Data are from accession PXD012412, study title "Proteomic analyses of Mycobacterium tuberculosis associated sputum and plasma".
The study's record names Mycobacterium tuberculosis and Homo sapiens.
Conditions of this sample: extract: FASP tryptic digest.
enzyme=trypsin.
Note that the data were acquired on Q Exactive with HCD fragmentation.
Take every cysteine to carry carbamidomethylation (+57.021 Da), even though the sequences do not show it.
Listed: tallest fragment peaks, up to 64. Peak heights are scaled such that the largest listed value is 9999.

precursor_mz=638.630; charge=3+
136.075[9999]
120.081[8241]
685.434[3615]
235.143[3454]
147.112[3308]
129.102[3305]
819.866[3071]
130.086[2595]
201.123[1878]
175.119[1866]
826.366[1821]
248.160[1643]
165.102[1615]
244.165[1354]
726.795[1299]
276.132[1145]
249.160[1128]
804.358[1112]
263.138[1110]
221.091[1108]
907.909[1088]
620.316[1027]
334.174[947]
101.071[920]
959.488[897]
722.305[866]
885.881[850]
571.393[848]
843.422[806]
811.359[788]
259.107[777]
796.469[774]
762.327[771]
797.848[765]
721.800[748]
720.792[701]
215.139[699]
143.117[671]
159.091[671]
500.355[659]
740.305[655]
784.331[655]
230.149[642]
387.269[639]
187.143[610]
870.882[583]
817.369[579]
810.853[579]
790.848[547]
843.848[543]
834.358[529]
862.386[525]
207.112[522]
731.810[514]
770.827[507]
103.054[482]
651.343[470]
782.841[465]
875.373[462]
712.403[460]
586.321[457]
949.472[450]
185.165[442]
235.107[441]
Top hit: VYACEVTHQGLSSPVTK with a potassium ion in place of a proton (+37.956 Da) (unlocalised)
Assignment confidence: 0.40
Could also be: none in contention
Identified fragments: immonium Q at 101.071, y1-H2O at 129.102, y1-NH3 at 130.086, immonium Y at 136.075, y1 at 147.112, y2-H2O at 230.149, a2 at 235.143, y2 at 248.160, b2 at 263.138, b3 at 334.174, b13-H2O++ at 726.795, b14++ at 784.331, y15-H2O++ at 817.369, y16++ at 907.909